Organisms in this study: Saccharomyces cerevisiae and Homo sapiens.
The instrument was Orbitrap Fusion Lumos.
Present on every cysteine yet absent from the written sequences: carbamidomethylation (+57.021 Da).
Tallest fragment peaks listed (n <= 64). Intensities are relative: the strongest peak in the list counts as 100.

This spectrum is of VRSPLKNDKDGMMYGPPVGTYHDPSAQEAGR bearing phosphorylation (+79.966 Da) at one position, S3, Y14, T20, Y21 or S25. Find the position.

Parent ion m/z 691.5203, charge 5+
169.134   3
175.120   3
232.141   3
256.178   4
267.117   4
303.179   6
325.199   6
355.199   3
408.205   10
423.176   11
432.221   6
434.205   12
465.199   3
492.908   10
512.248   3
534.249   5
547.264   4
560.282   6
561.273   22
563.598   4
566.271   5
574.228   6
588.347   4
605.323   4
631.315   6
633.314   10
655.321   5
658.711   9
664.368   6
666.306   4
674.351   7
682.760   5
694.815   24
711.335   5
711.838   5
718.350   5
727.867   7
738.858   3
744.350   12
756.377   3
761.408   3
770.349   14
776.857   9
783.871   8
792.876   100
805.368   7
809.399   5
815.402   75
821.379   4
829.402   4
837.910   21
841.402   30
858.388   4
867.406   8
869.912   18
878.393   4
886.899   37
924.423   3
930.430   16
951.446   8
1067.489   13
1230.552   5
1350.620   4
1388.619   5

Modified at S3: VRS[Phospho]PLKNDKDGMMYGPPVGTYHDPSAQEAGR. Take b3 at 423.176, b5 at 633.314 and b13²⁺ at 776.857: this evidence fits S3 and not Y14. There is a fit between y13²⁺ at 694.815, y15²⁺ at 792.876 and y16²⁺ at 841.402 and S3, and none between y13²⁺ at 694.815, y15²⁺ at 792.876 and y16²⁺ at 841.402 and T20. Take y13²⁺ at 694.815, y15²⁺ at 792.876 and y16²⁺ at 841.402: this evidence fits S3 and not Y21.

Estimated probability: 99%
Marked peaks: 792.88 y15²⁺, 815.40 y8, 886.90 b15²⁺, 841.40 y16²⁺, 694.82 y13²⁺, 561.27 y16³⁺, 837.91 b15-H3PO4²⁺, 869.91 y17²⁺, 930.43 y9, 1067.49 y10, 744.35 y14²⁺, 423.18 b3, 633.31 b5, 408.21 y8²⁺, 776.86 b13²⁺, 783.87 y15-H2O²⁺, 951.45 y18²⁺, 727.87 b13-H3PO4²⁺, 631.32 y6, 325.20 b3-H3PO4, 303.18 y3, 560.28 y5, 432.22 y4, 1230.55 y11, 711.84 b12²⁺ isotope, 534.25 y10²⁺, 1388.62 y13, 711.34 b12²⁺, 809.40 b14-H3PO4²⁺, 718.35 y7, 655.32 PVGTYH internal, 666.31 y12²⁺, 256.18 b2, 858.39 b14²⁺, 878.39 b15-NH3²⁺, 605.32 a5, 761.41 b6, 175.12 y1, 355.20 PVGT internal, 232.14 y2